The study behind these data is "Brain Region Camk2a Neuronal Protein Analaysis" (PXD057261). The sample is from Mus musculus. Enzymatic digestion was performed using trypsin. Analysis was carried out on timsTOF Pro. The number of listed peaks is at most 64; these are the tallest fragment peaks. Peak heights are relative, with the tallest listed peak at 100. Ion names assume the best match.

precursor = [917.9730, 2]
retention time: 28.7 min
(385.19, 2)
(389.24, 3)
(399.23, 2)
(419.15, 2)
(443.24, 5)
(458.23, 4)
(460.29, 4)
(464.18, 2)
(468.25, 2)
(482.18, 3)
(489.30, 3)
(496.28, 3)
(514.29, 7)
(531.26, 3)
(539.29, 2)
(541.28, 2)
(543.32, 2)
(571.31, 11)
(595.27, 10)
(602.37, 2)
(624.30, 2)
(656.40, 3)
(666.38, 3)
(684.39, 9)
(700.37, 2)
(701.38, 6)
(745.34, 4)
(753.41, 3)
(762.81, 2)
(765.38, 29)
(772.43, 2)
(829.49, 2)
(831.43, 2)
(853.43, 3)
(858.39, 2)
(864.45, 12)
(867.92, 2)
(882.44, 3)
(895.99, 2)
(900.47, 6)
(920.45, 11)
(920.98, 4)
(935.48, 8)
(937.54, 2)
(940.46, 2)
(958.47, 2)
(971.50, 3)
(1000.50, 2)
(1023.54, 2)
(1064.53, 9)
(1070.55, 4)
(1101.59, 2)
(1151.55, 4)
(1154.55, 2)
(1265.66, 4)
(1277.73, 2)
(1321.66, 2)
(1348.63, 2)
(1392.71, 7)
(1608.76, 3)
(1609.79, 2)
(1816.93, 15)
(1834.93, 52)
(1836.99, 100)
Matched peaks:
482.18 y3
595.27 y4
765.38 y6
864.45 y7
935.48 y8
468.25 y8²⁺
1064.53 y9
1151.55 y10
1321.66 y12
1392.71 y13
1608.76 y15
443.24 b4
514.29 b5
571.31 b6
684.39 b7
900.47 b9
971.50 b10
1070.55 b11
701.38 y6-CH4SO
624.30 y11-NH3²⁺
496.28 b5-H2O
666.38 b7-H2O
753.41 b8-H2O
882.44 b9-H2O
543.32 a6
656.40 a7
1834.93 prec
Proposed peptide: IIDTAGLSEAVGLLM(+15.99)C(+57.02)R (very high, 99%)
Elemental formula: C77H135N21O26S2
Precursor mass error: -0.8 ppm
Explained intensity: 51%
Backbone bonds with an ion: 11 of 16
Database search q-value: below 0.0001
Species: Mus musculus
Order taken from the database: D3-T4, G12-L13, M15-R17